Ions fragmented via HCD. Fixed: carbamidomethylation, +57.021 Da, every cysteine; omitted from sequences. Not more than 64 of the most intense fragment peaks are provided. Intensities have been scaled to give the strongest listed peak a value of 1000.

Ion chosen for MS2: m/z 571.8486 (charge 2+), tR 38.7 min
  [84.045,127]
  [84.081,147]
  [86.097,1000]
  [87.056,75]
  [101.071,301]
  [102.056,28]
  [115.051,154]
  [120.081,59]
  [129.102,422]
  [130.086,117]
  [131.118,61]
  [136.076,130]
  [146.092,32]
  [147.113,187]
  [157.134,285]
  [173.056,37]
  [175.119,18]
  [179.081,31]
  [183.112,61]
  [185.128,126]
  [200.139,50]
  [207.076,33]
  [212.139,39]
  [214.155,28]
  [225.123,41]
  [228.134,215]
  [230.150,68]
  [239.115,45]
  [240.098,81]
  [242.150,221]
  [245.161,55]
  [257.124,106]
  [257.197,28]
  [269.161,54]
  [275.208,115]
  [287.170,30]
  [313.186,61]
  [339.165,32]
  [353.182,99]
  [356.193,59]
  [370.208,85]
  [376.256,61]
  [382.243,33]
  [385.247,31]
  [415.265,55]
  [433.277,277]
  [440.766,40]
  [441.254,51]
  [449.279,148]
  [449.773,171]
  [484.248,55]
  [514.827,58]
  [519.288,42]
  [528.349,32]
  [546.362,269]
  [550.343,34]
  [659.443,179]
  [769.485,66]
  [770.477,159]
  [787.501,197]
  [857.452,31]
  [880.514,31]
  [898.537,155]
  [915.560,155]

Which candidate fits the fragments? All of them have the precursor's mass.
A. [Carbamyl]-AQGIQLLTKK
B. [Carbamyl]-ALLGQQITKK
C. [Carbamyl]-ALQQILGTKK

C
b and y ion matches: 5 for A, 7 for B and 13 for C.

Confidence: almost certain, 99%
Annotation:
- imm. Q-NH3, 84.045
- imm. K-NH3, 84.081
- imm. L/I, 86.097
- a1, 87.056
- imm. Q, 101.071
- b1, 115.051
- y1-H2O, 129.102
- y1-NH3, 130.086
- y1, 147.113
- a2, 200.139
- internal TK-H2O, 212.139
- internal LQ-CO, 214.155
- b2, 228.134
- internal TK, 230.150
- internal LQ, 242.150
- internal QQ, 257.124
- y2-H2O, 257.197
- internal GTK-H2O, 269.161
- y2, 275.208
- internal GTK, 287.170
- b3-NH3, 339.165
- b3, 356.193
- internal LQQ, 370.208
- y3, 376.256
- y7-H2O++, 385.247
- y4-H2O, 415.265
- y4, 433.277
- y8-H2O++, 449.279
- y8-NH3++, 449.773
- b4, 484.248
- y9++, 514.827
- y5-H2O, 528.349
- y5, 546.362
- y6, 659.443
- y7-NH3, 770.477
- y7, 787.501
- y8-NH3, 898.537
- y8, 915.560